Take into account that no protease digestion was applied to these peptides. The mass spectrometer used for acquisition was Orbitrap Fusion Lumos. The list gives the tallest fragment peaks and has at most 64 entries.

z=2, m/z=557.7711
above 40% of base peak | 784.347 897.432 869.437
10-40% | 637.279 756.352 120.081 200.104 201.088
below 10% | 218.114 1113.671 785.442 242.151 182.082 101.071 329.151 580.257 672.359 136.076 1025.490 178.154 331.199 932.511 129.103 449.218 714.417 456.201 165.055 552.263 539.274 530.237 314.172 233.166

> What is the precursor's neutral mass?
In daltons, 1113.528, from (m/z − 1.00728) × 2.

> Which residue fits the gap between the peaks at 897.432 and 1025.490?
The spacing of 128.058 matches glutamine (Q), whose residue mass is 128.059.

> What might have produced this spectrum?
REYMGFIQA - 0.99

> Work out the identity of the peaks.
101.071 = immonium Q | 120.081 = immonium F | 136.076 = immonium Y | 200.104 = y2-H2O | 201.088 = y2-NH3 | 218.114 = y2 | 242.151 = internal-IQ | 314.172 = y3-NH3 | 331.199 = y3 | 449.218 = b3 | 552.263 = a4 | 580.257 = b4 | 637.279 = b5 | 756.352 = a6 | 784.347 = b6 | 869.437 = a7 | 897.432 = b7 | 1025.490 = b8